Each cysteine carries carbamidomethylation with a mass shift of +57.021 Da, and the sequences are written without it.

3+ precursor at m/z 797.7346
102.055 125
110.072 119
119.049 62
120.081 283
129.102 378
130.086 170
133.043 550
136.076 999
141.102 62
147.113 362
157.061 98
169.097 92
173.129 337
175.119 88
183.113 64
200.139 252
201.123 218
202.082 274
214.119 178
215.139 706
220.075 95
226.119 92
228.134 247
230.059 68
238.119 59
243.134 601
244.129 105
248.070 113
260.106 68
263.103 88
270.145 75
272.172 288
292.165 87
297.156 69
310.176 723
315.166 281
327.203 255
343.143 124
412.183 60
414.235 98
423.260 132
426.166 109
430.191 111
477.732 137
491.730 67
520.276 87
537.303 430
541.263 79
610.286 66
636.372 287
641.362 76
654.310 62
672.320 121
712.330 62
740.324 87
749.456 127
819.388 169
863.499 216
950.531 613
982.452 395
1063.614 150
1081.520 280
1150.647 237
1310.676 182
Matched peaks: {"y1 +K": 147.113, "y2 +Y": 310.176, "y3 +I": 423.260, "y4 +N": 537.303, "y5 +V": 636.372, "y6 +L": 749.456, "y7 +N": 863.499, "y8 +S": 950.531, "y9 +L": 1063.614, "y10 +S": 1150.647, "y11 +C": 1310.676, "b2 +LE": 243.134, "b6": 672.320, "b7 +F": 819.388, "b8 +Y": 982.452, "b8++": 491.730, "b9 +V": 1081.520, "b9++": 541.263, "y1-H2O": 129.102, "y1-NH3": 130.086, "y2-H2O": 292.165, "y4-NH3": 520.276, "b5-H2O++": 270.145, "b6-H2O": 654.310, "b12-H2O++": 712.330, "a2": 215.139, "int(SL-CO)": 173.129, "int(SL-H2O)": 183.113, "int(NL-CO)": 200.139, "int(SL)": 201.123, "int(SN)": 202.082, "int(VN)": 214.119, "int(CS-CO)": 220.075, "int(NL)": 228.134, "int(CS-H2O)": 230.059, "int(DK)": 244.129, "int(CS)": 248.070, "int(VC)": 260.106, "int(DF)": 263.103, "int(ADK)": 315.166, "int(NLV)": 327.203, "int(SNLV)": 414.235, "int(DFY)": 426.166, "int(ADKD)": 430.191, "E immonium": 102.055, "F immonium": 120.081, "C(cam) immonium": 133.043, "Y immonium": 136.076}
Peptide: LEADKDFYVCSLSNLVNIYK
Reliability: firm
Close rivals: -
Mods: only the fixed ones
Calculated mass: 2390.1828 Da
Intensity explained: 88%
Backbone bonds with an ion: 15 of 19
Neutral mass: 2390.182 Da

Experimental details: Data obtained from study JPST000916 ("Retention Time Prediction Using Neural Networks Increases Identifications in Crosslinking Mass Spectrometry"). Sample from Escherichia coli. The proteins had been digested by trypsin. Instrument: Q Exactive.